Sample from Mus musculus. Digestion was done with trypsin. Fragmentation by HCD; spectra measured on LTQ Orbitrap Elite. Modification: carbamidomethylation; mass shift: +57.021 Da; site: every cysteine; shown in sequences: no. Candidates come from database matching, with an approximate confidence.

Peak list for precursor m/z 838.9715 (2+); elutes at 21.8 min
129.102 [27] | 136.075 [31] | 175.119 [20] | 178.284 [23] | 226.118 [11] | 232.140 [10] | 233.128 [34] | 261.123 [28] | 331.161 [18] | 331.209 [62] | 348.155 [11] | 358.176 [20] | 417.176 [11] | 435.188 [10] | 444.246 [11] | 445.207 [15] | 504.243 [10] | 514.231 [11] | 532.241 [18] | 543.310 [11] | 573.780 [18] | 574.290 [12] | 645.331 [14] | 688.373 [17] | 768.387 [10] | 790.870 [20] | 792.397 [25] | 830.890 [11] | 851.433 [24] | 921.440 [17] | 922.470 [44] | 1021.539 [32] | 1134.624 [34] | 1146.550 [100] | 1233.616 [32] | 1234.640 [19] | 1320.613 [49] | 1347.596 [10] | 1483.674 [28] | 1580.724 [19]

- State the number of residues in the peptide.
  Peptide length = 16 residues.

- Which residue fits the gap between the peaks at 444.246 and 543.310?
  The two peaks differ by 99.064; this matches valine (V), residue mass 99.068.

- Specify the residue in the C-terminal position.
  Arginine, i.e. R.

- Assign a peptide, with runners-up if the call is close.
  SKDIVLVAYGALGSQR
Confidence: 98%

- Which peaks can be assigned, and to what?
  136.075,imm. Y
175.119,y1
331.161,b3
444.246,b4
543.310,b5
688.373,y7
851.433,y8
922.470,y9
1021.539,y10
1134.624,y11

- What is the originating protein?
  Aldo-keto reductase family 1, member C-like (Akr1cl, Q3UXL1), residues 207 to 222.

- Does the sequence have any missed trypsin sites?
  The chain stayed uncut after K2, which makes 1.